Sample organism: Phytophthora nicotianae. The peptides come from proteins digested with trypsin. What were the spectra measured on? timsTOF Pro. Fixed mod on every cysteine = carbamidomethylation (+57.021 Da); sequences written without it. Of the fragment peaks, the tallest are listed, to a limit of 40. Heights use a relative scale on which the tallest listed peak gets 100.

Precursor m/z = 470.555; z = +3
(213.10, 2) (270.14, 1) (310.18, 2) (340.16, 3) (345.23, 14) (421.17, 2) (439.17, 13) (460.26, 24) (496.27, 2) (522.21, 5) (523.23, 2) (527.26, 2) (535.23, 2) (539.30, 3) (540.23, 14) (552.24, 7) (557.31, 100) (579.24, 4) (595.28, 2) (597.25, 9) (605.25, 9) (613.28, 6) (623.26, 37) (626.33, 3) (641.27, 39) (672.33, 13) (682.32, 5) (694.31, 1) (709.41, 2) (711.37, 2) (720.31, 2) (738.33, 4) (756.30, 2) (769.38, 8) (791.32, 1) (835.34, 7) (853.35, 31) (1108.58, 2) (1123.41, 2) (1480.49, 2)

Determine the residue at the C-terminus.
R, arginine.

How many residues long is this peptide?
12 residues long.

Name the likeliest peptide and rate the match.
1) DWHTTPDPDGIR (high)

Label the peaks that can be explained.
internal-HTT 340.16
y3 345.23
b3 439.17
y4 460.26
b4-H2O 522.21
y5-H2O 539.30
b4 540.23
y5 557.31
internal-PDPDGI 595.28
a5 613.28
b5-H2O 623.26
b5 641.27
y6 672.33
b6-H2O 720.31
b6 738.33
y7 769.38
b7-H2O 835.34
b7 853.35